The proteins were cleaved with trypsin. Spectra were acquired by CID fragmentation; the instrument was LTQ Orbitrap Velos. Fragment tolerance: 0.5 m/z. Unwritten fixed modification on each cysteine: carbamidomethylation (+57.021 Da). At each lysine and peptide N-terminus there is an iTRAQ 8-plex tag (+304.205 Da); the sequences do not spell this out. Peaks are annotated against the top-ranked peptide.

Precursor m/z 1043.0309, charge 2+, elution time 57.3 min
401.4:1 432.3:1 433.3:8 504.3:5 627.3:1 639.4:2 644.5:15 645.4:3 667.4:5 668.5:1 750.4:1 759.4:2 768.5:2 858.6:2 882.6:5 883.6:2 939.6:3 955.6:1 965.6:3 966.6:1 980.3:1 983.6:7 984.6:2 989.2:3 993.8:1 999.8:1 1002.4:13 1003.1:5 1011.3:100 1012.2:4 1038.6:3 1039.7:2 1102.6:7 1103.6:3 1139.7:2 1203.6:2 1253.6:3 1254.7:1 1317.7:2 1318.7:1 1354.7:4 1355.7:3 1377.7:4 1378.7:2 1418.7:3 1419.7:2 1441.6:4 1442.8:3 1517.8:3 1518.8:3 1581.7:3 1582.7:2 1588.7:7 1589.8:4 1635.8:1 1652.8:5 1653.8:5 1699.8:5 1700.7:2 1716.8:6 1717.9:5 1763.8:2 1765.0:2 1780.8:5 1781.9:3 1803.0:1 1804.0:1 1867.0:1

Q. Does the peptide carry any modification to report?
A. Yes, specifically oxidation on M8.

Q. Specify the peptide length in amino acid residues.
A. Length: 15 residues.

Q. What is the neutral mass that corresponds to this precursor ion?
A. The m/z less the proton mass (1.00728), all multiplied by 2, is 2084.047 Da.

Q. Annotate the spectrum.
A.
  401.4 y3 +LLR
  644.5 y5 +NE
  759.4 y6 +D
  1102.6 y9 +PM(+15.99)V
  1203.6 y10 +T
  1317.7 y11 +N
  1418.7 y12 +T
  1581.7 y13 +Y
  1652.8 y14 +A
  433.3 b1 +Q
  504.3 b2 +A
  667.4 b3 +Y
  768.5 b4 +T
  882.6 b5 +N
  983.6 b6 +T
  1441.6 b10
  750.4 b4-H2O
  965.6 b6-H2O
  1780.8 b13-NH3
  639.4 a3
  645.4 y5 M+1
  668.5 b3 M+1
  883.6 b5 M+1
  984.6 b6 M+1
  1103.6 y9 M+1
  1318.7 y11 M+1
  1419.7 y12 M+1
  1442.8 b10 M+1
  1582.7 y13 M+1
  1653.8 y14 M+1
  1781.9 b13-NH3 M+1

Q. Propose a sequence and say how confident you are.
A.
1. QAYTNTPM(+15.99)VDNELLR, firm

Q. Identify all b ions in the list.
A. b1, b2, b3, b4, b5, b6 and b10.

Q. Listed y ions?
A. y3, y5, y6, y9, y10, y11, y12, y13 and y14.

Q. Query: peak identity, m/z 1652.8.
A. The identity of the m/z 1652.8 peak is y14: the last 14 residues (AYTNTPMVDNELLR), charge 1+.

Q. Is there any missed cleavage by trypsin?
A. Zero missed sites.